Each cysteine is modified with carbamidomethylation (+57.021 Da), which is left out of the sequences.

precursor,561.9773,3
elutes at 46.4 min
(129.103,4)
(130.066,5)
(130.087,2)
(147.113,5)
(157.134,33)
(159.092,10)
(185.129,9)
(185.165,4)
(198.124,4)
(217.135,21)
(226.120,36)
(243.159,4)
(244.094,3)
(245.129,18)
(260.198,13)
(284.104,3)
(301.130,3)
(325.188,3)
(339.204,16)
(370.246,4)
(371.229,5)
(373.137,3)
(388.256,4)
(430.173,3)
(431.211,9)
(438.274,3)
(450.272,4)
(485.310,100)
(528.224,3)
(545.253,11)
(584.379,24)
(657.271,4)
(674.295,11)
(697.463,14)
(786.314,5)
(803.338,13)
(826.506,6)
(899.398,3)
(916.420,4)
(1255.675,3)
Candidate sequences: {"ALPFWNEEIVPQIK": "99%"}
Formula: C81H122N18O21
Theoretical neutral mass: 1682.9032 Da
Error: +4.1 ppm
Bond coverage: 9 of 13
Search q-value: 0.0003
Neutral mass: 1682.910 Da
Residues whose order the peaks leave open: A1-L2, P3-F4, W5-E7
Fragment assignments: y1-H2O 129.103, y1-NH3 130.087, y1 147.113, a2 157.134, imm(W) 159.092, b2 185.129, PQ-CO internal 198.124, PF-CO internal 217.135, PQ internal 226.120, y4²⁺ 243.159, NE internal 244.094, PF internal 245.129, y2 260.198, WN internal 301.130, VPQ internal 325.188, PQI internal 339.204, y3-H2O 370.246, y3-NH3 371.229, NEE internal 373.137, y3 388.256, WNE internal 430.173, PFW internal 431.211, IVPQ internal 438.274, y4 485.310, PFWN internal 545.253, y5 584.379, PFWNE internal 674.295, y6 697.463, PFWNEE internal 803.338, y7 826.506, y10 1255.675

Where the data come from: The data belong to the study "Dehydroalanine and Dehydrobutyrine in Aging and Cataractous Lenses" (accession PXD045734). Species: Homo sapiens. Conditions of this sample: material: lens fiber cells; extract: urea-insoluble fraction. The peptides come from proteins digested with trypsin. Tandem mass spectra were obtained on Q Exactive by means of HCD fragmentation.